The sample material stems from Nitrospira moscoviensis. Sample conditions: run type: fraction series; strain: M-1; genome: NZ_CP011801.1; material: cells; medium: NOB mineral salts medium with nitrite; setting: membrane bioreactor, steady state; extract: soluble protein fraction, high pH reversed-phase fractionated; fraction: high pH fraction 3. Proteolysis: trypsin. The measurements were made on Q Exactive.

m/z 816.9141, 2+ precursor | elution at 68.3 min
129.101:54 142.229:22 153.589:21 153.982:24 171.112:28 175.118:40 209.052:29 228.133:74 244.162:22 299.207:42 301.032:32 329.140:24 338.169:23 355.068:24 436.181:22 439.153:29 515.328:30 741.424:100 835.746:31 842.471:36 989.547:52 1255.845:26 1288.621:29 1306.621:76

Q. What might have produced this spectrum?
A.
1) IGGVDSDFTPELVQR (prob. 99%)

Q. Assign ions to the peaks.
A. 741.424 = y(6) | 1306.621 = y(11) | 228.133 = b(3) | 989.547 = y(8) | 175.118 = y(1) | 842.471 = y(7) | 515.328 = y(4) | 1288.621 = y(11)-H2O | 171.112 = b(2)

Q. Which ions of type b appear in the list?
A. b2 and b3.

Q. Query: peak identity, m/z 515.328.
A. It is y(4) at m/z 515.328: the last 4 residues (LVQR), charge 1+.

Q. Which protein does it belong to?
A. NADH-quinone oxidoreductase, subunits C and D (nuoCD, A0A0K2G8R0), residues 349 to 363.

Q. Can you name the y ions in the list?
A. y1, y4, y6, y7, y8 and y11.